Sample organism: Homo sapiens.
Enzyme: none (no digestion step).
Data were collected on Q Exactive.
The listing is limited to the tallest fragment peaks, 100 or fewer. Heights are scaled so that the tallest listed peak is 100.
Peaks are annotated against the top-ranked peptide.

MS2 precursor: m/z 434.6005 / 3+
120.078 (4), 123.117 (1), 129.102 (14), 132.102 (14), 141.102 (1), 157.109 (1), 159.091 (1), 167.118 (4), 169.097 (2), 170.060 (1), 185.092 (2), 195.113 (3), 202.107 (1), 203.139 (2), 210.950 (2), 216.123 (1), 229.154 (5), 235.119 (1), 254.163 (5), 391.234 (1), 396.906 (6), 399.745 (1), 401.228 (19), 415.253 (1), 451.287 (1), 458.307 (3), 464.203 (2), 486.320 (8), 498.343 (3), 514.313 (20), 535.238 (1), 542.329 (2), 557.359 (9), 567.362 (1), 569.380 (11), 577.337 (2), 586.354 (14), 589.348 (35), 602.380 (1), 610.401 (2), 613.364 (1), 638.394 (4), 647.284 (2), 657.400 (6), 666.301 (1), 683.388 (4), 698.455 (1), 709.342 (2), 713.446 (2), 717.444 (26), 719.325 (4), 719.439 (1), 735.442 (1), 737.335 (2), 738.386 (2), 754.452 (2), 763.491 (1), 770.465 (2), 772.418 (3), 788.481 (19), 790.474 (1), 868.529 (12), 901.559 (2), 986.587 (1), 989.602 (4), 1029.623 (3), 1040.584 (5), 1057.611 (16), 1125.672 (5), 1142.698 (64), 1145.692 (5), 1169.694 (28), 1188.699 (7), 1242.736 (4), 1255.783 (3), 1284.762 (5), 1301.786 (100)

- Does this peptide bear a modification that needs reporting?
  None to report.

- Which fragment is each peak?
  - 132.10: y1
- 458.31: y4
- 589.35: y5
- 717.44: y6
- 788.48: y7
- 901.56: y8
- 451.29: y8++
- 1145.69: y10
- 254.16: b2
- 401.23: b3
- 514.31: b4
- 713.45: b6
- 1057.61: b9
- 1040.58: b9-NH3
- 577.34: b10-NH3++
- 486.32: a4
- 1301.79: precursor
- 120.08: Imm-F

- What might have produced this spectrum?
  RPFLAKMRGIL [near certain]